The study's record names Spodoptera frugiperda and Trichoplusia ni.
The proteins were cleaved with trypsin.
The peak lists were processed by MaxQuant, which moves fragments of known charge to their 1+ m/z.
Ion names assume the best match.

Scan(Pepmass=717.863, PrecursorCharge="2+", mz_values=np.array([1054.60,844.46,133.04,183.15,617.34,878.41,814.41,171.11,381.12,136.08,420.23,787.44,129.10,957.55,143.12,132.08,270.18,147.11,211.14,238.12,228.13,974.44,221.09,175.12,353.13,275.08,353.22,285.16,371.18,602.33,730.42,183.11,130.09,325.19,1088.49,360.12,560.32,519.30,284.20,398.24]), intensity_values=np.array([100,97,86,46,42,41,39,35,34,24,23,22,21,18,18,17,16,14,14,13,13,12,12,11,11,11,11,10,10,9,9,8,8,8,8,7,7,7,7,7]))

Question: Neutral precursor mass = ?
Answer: Applying (m/z − 1.00728) × 2 yields 1433.711 Da.

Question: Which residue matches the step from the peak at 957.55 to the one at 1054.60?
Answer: The residue matching the gap of 97.05 is proline (P), residue mass 97.05.

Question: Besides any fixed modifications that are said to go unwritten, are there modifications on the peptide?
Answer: Yes, the peptide is modified: carbamidomethylation on C3.

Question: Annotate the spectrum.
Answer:
C(cam) immonium 133.04
Y immonium 136.08
internal IG-CO 143.12
internal IG 171.11
y1 175.12
internal PI-CO 183.15
internal PI 211.14
b2 221.09
internal IGG 228.13
internal GGIG 285.16
internal PIGG 325.19
a3 353.13
internal C(cam)PI 371.18
b3 381.12
y6 560.32
y7 617.34
y8 730.42
y9 787.44
y10 844.46
y11 957.55
y12 1054.60

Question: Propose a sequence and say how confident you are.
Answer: {"YGC(cam)PIGGIGGGTIGR": "near certain, 99%"}

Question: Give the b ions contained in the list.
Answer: b2 and b3.

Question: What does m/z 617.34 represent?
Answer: It is y7 at m/z 617.34: the last 7 residues (GGGTIGR), charge 1+.

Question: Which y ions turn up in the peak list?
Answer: y1, y6, y7, y8, y9, y10, y11 and y12.